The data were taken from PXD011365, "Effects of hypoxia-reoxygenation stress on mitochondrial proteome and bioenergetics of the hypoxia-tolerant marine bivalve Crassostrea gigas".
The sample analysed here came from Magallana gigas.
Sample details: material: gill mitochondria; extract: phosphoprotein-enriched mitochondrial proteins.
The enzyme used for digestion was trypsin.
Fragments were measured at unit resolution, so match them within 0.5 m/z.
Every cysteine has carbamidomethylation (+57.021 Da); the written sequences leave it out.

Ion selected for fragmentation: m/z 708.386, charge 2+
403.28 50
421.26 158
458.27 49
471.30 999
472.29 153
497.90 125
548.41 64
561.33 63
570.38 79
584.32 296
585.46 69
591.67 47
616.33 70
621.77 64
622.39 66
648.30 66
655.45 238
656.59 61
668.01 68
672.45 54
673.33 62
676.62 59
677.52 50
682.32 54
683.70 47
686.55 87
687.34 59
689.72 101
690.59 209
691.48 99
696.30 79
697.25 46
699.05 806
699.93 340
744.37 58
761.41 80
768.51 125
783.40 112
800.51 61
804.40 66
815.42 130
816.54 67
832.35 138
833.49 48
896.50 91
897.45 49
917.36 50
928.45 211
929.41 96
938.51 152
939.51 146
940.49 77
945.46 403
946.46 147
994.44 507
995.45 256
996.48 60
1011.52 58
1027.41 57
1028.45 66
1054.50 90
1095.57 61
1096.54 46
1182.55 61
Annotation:
y4	471.30
y5 +L	584.32
y6 +A	655.45
y7 +L	768.51
y9 +NE	1011.52
y10++ +Q	570.38
b5	648.30
b6 +L	761.41
b7 +A	832.35
b8 +L	945.46
b6-NH3	744.37
b7-NH3	815.42
b8-NH3	928.45
b10-H2O	1095.57
a7	804.40
parent-H2O++	699.05
y4 13C	472.29
y5 13C	585.46
y6 13C	656.59
b7-NH3 13C	816.54
b7 13C	833.49
b8-NH3 13C	929.41
b8 13C	946.46
Ranked matches:
1) LYQNELALPAQR (99%)
Modified residues: none
Theoretical neutral mass: 1414.7569 Da
Explained intensity: 52%
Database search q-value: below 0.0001
Protein match: RNA helicase (A0A8W8N375)
Residues the ladder does not order: L1-Y2, N4-E5, P9-R12